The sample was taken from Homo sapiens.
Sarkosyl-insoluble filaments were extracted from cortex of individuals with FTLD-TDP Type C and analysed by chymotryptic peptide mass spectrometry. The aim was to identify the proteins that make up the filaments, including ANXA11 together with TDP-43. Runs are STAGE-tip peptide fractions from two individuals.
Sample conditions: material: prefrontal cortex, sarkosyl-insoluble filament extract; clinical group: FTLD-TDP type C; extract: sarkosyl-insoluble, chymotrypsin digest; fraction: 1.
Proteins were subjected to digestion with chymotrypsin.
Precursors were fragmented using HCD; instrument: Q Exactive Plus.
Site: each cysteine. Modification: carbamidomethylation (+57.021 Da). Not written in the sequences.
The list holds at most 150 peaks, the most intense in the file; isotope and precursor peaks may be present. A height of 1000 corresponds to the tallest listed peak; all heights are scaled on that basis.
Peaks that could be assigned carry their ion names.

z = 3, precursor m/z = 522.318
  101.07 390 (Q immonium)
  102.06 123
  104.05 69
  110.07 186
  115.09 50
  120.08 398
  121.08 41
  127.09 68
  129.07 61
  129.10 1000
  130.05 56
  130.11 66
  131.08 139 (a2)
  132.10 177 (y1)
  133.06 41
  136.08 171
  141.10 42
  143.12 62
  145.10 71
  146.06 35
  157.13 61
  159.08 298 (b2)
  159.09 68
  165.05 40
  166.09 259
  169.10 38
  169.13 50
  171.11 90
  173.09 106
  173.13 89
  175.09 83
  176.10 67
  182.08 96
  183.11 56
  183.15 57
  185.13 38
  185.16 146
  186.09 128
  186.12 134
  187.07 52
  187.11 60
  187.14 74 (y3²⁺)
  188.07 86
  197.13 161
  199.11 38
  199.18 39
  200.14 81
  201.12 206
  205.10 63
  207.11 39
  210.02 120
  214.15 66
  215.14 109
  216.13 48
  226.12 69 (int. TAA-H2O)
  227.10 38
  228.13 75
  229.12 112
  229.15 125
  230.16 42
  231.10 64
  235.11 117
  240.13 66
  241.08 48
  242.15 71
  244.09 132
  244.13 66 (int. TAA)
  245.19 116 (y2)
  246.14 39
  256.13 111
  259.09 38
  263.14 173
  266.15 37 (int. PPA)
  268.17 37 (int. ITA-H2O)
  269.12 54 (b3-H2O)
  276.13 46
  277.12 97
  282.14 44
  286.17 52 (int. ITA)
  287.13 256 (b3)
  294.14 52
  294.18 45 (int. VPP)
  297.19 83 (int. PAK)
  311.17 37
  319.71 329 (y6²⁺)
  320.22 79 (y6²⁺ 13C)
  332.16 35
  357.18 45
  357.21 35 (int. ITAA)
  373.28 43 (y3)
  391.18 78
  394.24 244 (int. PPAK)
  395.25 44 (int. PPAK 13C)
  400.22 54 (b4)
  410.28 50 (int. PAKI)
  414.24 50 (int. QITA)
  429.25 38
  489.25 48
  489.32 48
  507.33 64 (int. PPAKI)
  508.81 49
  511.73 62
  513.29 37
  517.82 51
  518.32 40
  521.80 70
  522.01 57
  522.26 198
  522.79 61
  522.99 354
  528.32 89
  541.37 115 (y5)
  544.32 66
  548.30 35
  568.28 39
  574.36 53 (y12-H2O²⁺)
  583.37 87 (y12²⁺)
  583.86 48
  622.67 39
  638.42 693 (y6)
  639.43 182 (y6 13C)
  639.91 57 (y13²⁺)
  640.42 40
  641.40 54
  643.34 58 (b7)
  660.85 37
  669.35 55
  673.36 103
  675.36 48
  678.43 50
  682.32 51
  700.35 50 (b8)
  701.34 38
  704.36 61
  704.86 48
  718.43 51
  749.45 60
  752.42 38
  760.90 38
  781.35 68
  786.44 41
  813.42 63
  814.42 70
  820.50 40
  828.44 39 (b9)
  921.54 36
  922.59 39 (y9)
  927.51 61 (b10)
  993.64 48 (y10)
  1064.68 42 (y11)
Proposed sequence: TGQITAAGKVPPAKIL, 0.99
Modified residues: none | Molecular formula: C71H125N19O20 | Share of listed intensity explained: 32% | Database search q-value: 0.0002 | Protein match: NAD(P) transhydrogenase, mitochondrial (NNT, Q13423) | Precursor neutral mass: 1563.932 Da | Residues the ladder does not order: T1-G2, P12-A13